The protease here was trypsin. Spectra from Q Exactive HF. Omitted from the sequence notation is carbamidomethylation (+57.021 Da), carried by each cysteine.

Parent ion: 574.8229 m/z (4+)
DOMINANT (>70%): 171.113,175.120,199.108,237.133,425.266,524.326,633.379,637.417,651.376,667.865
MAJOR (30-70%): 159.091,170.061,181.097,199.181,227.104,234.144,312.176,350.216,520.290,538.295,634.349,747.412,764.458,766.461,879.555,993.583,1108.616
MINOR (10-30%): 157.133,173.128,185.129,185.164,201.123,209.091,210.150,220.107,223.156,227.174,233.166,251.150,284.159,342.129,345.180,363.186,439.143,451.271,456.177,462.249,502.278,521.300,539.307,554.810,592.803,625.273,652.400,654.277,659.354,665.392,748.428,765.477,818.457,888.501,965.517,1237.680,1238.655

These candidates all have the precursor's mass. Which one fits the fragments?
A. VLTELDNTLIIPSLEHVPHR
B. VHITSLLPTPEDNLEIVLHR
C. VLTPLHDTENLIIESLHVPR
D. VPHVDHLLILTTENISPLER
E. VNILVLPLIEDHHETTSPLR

Final answer: B, VHITSLLPTPEDNLEIVLHR. Tally of matched b and y ions: 2 for A, 17 for B, 1 for C, 1 for D and 1 for E.

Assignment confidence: 99%
Peak annotations:
175.12  y1
312.18  y2
425.27  y3
524.33  y4
637.42  y5
766.46  y6
879.56  y7
993.58  y8
1108.62  y9
554.81  y9²⁺
667.87  y11²⁺
237.13  b2
350.22  b3
451.27  b4
538.30  b5
651.38  b6
764.46  b7
659.35  y11-NH3²⁺
965.52  y17-NH3²⁺
520.29  b5-H2O
633.38  b6-H2O
521.30  b10-H2O²⁺
171.11  internal PT-CO
173.13  internal SL-CO
181.10  internal PT-H2O
199.11  internal PT
199.18  internal LL-CO
201.12  internal SL
209.09  internal PE-H2O
223.16  internal HI-CO
227.10  internal PE
227.17  internal LL
251.15  internal HI
342.13  internal PED
654.28  internal PTPEDN